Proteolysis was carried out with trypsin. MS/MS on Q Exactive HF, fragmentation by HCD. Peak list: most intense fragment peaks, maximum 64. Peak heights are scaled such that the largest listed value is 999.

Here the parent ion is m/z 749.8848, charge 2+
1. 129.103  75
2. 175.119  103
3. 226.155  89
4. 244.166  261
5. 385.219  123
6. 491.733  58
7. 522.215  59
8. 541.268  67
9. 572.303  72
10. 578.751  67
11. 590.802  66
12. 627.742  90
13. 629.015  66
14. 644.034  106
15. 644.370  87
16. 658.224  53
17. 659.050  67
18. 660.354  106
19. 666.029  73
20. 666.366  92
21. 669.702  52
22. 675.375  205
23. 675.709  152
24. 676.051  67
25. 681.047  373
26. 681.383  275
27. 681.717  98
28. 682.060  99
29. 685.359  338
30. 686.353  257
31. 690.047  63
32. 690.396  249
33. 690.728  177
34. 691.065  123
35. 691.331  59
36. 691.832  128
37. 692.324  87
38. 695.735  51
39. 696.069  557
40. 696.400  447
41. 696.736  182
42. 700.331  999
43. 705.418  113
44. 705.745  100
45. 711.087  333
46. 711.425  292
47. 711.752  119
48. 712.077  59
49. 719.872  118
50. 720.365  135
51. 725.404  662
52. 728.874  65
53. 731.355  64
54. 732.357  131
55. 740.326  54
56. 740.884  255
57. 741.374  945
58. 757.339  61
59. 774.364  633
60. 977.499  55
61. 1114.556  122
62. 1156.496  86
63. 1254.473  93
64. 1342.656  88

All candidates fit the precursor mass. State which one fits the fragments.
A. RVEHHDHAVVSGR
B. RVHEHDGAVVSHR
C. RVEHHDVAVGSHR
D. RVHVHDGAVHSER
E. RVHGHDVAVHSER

It is A, RVEHHDHAVVSGR.

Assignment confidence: confident, 99%
Assigned peaks: 175.119 [y1], 725.404 [y7], 977.499 [y9], 1114.556 [y10], 1342.656 [y12], 385.219 [b3], 774.364 [b6], 491.733 [b8^2+], 541.268 [b9^2+], 590.802 [b10^2+], 757.339 [b6-17], 740.884 [precursor-18^2+], 741.374 [precursor-17^2+]